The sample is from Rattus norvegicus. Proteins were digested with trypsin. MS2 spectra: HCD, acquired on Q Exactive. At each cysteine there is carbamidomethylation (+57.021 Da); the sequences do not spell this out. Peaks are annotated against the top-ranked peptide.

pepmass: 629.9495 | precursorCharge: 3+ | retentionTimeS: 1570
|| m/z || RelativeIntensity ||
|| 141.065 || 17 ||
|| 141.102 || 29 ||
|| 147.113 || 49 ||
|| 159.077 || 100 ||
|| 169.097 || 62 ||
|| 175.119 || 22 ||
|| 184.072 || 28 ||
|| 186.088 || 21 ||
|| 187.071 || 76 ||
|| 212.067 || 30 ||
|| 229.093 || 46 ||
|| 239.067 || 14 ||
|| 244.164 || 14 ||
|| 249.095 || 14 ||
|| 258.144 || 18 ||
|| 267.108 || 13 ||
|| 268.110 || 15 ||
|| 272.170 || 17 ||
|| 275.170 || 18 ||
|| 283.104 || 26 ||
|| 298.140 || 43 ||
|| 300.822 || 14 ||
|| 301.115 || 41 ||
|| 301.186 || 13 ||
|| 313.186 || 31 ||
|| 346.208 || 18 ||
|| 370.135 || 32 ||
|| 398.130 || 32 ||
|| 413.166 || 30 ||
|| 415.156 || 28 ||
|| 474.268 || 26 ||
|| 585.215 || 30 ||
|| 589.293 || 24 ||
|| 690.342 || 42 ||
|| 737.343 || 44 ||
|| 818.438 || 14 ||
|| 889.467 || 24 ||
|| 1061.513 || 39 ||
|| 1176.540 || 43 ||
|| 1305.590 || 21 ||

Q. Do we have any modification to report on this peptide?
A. None to report.

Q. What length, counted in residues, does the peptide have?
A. Length: 18 residues.

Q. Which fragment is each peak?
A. 147.11 -> y1, 275.17 -> y2, 346.21 -> y3, 474.27 -> y4, 589.29 -> y5, 690.34 -> y6, 818.44 -> y7, 889.47 -> y8, 1061.51 -> y10, 1176.54 -> y11, 1305.59 -> y12, 737.34 -> y14^2, 187.07 -> b2, 301.12 -> b3, 415.16 -> b4, 258.14 -> y2-17, 283.10 -> b3-18, 398.13 -> b4-17, 159.08 -> a2, 141.10 -> internal-PA-28, 169.10 -> internal-PA, 186.09 -> internal-AN, 229.09 -> internal-NN, 298.14 -> internal-PAE, 301.19 -> internal-AKT, 413.17 -> internal-PAED, 585.22 -> internal-PAEDGD

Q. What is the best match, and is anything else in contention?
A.
1. DANNPAEDGDAKTDQAQK [0.99]

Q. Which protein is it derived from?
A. Non-histone chromosomal protein HMG-17 (Hmgn2, P18437), residues 65 to 82.

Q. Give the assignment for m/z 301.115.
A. Ion b3 is the peak at m/z 301.115: the first 3 residues (DAN), charge 1+.

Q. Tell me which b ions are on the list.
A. b2, b3 and b4.